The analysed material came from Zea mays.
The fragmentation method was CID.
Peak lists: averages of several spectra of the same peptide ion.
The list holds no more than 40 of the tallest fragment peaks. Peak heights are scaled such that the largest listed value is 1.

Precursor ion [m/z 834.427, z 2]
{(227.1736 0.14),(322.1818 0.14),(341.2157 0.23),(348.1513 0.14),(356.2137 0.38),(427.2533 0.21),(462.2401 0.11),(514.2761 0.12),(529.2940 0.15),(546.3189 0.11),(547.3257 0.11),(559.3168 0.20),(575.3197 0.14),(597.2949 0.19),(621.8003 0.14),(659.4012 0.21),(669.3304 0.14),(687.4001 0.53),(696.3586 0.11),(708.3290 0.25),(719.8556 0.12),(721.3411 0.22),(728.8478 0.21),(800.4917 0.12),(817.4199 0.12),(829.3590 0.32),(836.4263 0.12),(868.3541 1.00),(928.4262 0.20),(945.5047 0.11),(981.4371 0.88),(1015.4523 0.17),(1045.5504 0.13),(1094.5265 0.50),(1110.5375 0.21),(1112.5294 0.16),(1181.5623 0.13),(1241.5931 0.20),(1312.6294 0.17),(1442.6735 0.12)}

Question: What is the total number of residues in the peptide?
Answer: The peptide is 13 residues long.

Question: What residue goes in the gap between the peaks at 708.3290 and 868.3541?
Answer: The gap amounts to 160.0251; the matching residue is cysteine (C) with carbamidomethylation at residue mass 160.0306.

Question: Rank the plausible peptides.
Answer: {"LLEAFLLC(cam)QEEFR": 0.99}

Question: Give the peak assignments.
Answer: 227.1736 -> b2, 322.1818 -> y2, 348.1513 -> int(EAF), 356.2137 -> b3, 427.2533 -> b4, 659.4012 -> a6, 687.4001 -> b6, 708.3290 -> y5, 721.3411 -> y11²⁺, 800.4917 -> b7, 868.3541 -> y6, 981.4371 -> y7, 1094.5265 -> y8, 1241.5931 -> y9, 1312.6294 -> y10